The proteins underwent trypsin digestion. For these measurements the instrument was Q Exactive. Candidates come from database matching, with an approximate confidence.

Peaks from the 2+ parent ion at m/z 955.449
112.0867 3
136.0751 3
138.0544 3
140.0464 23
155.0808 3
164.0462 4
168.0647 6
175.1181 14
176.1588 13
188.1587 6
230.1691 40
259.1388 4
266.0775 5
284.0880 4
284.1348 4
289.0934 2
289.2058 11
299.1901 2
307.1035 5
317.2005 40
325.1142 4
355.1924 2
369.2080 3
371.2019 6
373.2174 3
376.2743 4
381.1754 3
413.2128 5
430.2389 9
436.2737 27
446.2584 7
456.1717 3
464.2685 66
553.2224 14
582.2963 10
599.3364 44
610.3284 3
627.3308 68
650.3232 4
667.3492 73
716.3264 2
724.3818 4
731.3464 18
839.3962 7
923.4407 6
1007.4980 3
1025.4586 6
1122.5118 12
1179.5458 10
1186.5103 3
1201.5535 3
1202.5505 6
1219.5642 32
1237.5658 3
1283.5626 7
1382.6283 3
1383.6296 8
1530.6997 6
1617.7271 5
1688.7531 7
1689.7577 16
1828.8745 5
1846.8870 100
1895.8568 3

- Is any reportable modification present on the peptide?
  Yes. Modification entry: a TMT 6/10/11-plex tag on the N-terminus and oxidation on M12.

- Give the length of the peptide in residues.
  16 residues long.

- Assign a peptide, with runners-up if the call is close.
  [+229.1629]-SFYPPGEGDGPM[+15.9949]GPTR
Reliability: 0.99
Alternative assignments: n/a

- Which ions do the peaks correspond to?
  y1 = 175.1181, y3 = 373.2174, y4 = 430.2389, y7 = 731.3464, y12 = 1186.5103, y13 = 1283.5626, b1 = 317.2005, b2 = 464.2685, b3 = 627.3308, b4 = 724.3818, b7 = 1007.4980, b9 = 1179.5458, y2-NH3 = 259.1388, y4-NH3 = 413.2128, y6-CH4SO = 610.3284, y7-CH4SO = 667.3492, y9-CH4SO = 839.3962, y11-CH4SO = 1025.4586, y12-CH4SO = 1122.5118, y13-CH4SO = 1219.5642, y14-CH4SO = 1382.6283, b2-H2O = 446.2584, a1 = 289.2058, a2 = 436.2737, a3 = 599.3364, internal-PG = 155.0808, internal-PPGE = 381.1754, internal-PGEGD = 456.1717, internal-PPGEGD = 553.2224, Imm-R-NH3 = 112.0867, Imm-Y = 136.0751, tag ion = 230.1691

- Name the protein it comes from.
  Uncharacterized protein (NEMVEDRAFT_v1g175175, A7SWZ6), residues 105 to 120.

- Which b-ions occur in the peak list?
  b1, b2, b3, b4, b7 and b9.

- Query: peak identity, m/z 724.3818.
  You are looking at b4 at m/z 724.3818, which corresponds to the first 4 residues (SFYP), charge 1+.

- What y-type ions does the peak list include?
  y1, y3, y4, y7, y12 and y13.